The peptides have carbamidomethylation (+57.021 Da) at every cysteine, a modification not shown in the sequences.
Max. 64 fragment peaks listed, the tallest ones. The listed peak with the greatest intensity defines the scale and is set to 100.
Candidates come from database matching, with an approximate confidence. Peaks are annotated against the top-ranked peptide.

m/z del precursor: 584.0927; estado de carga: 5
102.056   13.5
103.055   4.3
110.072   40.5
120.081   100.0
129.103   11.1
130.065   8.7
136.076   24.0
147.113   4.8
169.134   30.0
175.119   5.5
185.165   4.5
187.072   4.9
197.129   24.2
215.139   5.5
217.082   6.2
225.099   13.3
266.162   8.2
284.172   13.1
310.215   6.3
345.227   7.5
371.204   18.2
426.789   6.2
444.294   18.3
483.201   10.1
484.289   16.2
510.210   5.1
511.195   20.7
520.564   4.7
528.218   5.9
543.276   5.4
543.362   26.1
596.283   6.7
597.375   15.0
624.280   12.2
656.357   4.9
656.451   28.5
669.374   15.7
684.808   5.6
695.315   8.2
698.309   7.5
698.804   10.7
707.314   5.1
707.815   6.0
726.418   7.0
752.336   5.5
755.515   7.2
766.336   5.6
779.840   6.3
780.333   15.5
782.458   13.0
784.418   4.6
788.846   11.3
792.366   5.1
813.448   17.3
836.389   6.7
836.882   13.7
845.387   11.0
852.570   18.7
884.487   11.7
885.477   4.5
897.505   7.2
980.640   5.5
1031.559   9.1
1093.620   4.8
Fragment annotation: 102.06 is imm. E | 110.07 is imm. H | 120.08 is imm. F | 129.10 is y1-18 | 136.08 is imm. Y | 147.11 is y1 | 169.13 is internal PV-28 | 187.07 is internal GE | 197.13 is internal PV | 217.08 is internal ES | 225.10 is internal SH | 266.16 is y2-18 | 284.17 is y2 | 310.22 is internal IPV | 371.20 is y3 | 484.29 is y4 | 510.21 is b4-18 | 511.20 is b4-17 | 528.22 is b4 | 596.28 is b16^3+ | 597.38 is y5 | 624.28 is b5-17 | 695.32 is b6-17 | 698.31 is b13-18^2+ | 698.80 is b13-17^2+ | 707.31 is b13^2+ | 707.82 is b13^2+ 13C | 726.42 is y6 | 752.34 is b7-17 | 779.84 is b14-18^2+ | 780.33 is b14-17^2+ | 788.85 is b14^2+ | 813.45 is y7 | 836.39 is b15-18^2+ | 836.88 is b15-17^2+ | 845.39 is b15^2+ | 884.49 is y8 | 1031.56 is y9
Leading candidate: QDFHIAGESYAGHYIPVFASEILSHK (99%)
PTMs: none | Chemical formula: C135H194N34O39 | Precursor error: +1.0 ppm | Share of listed intensity explained: 70% | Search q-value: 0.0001 | From protein: Carboxypeptidase Y homolog A (cpyA, Q7RXW8) | Protein positions: 270-295 | Order not shown by the fragments: Q1-H4, I5-H13

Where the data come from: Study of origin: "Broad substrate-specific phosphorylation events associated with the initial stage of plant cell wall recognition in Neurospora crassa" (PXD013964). Source species: Neurospora crassa. Conditions of this sample: strain: FGSC 2489; genotype: wild type; medium: Vogel's salts, pre-grown on 2% sucrose; treatment: D-xylose; dose: 2 mM; time: 2 minute. Peptides were produced with trypsin as the protease. The spectra were recorded on Q Exactive.